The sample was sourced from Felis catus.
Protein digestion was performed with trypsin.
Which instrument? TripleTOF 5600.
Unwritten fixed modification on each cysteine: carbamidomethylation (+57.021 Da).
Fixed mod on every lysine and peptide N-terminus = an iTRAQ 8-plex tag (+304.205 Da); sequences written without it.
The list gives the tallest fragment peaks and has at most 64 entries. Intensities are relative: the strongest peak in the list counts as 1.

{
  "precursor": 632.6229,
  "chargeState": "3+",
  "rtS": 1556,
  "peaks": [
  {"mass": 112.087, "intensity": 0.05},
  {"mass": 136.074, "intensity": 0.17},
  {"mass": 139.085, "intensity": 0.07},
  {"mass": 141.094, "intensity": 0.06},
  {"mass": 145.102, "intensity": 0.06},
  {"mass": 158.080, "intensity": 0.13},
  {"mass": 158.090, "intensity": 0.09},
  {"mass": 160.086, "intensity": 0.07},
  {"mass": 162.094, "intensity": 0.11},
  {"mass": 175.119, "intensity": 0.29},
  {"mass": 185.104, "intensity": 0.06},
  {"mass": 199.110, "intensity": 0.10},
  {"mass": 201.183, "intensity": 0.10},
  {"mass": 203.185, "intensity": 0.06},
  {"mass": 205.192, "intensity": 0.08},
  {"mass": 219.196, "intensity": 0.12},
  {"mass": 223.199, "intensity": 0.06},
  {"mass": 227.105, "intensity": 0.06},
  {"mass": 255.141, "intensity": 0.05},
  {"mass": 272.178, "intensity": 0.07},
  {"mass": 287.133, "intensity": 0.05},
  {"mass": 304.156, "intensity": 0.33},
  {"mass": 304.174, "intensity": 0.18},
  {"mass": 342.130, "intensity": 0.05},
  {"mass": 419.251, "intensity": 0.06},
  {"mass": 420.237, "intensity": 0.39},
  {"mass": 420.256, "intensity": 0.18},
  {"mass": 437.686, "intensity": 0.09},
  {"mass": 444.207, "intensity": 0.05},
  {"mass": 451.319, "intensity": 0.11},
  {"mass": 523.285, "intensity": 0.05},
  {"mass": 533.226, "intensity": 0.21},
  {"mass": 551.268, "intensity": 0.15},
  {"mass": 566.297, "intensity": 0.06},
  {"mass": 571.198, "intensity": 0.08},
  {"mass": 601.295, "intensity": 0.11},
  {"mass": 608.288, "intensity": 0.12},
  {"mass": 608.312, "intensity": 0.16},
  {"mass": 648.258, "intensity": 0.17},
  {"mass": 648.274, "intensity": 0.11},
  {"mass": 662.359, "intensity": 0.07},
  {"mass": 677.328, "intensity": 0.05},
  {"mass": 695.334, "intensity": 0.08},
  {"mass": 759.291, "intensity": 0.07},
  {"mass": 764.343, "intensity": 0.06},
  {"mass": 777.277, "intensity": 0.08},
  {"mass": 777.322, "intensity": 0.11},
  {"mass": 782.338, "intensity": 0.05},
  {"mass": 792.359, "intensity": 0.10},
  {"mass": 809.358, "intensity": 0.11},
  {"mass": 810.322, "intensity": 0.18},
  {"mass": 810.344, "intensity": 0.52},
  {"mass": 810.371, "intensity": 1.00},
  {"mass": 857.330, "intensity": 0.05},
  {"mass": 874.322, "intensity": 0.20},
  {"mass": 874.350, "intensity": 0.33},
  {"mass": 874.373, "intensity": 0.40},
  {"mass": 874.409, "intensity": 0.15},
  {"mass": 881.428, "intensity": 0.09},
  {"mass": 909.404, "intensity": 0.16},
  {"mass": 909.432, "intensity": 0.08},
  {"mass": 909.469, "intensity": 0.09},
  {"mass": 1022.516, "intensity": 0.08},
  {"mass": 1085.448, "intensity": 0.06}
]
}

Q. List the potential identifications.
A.
* DMGSDVIPEDNDER, 0.99

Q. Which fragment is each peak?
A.
m/z 810.371: b5
m/z 420.237: b1
m/z 304.156: y2
m/z 874.350: y7
m/z 175.119: y1
m/z 533.226: y4
m/z 648.258: y5
m/z 608.312: b3
m/z 792.359: b5-18
m/z 437.686: y7^2
m/z 158.090: y1-17
m/z 695.334: b4
m/z 571.198: int. PEDND
m/z 1022.516: b7
m/z 909.432: b6
m/z 759.291: y6-18
m/z 227.105: int. PE
m/z 342.130: int. PED
m/z 857.330: y7-17
m/z 677.328: b4-18
m/z 112.087: imm. R-17
m/z 287.133: y2-17
m/z 523.285: a2

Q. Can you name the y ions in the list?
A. y1, y2, y4, y5 and y7.

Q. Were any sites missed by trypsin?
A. Missed cleavages: none.